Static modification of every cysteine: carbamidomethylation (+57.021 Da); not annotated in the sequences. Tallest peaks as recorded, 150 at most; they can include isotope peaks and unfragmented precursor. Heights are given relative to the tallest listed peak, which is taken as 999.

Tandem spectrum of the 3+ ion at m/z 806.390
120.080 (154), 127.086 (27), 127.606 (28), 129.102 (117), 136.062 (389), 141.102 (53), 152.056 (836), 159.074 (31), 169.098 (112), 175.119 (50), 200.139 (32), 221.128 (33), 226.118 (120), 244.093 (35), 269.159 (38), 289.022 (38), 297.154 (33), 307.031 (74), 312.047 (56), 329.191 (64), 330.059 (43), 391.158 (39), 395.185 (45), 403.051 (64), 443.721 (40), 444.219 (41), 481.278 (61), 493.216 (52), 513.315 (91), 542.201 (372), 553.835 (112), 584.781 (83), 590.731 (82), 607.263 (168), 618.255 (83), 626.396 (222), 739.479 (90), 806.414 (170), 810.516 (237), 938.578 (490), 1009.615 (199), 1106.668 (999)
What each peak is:
175.119 y1
329.191 y3
513.315 y5
626.396 y6
739.479 y7
810.516 y8
938.578 y10
1009.615 y11
1106.668 y12
553.835 y12++
391.158 b4
542.201 b10++
590.731 b11++
607.263 b6-H2O
493.216 b10-H3PO4++
141.102 int PA-CO
169.098 int PA
226.118 int PAG
244.093 int GGE
297.154 int PAGA
481.278 int PAGAAL
120.080 immonium F
Peptide call: FGGEPHHS[Phospho]PGPMPAGAALLALGPR (0.99)
PTMs: phosphorylation on S8
Chemical formula: C105H162N31O31PS
Matched intensity: 63%
Cleavages seen: 12 of 23
Protein match: Zinc finger protein 296 (ZNF296, Q8WUU4)
Measured neutral mass: 2416.148 Da

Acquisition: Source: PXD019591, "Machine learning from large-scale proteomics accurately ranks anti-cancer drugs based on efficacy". Organism of origin: Homo sapiens. Experimental condition: material: cancer cell line. Protein cleavage by trypsin. Measurements were performed with Q Exactive Plus as the instrument.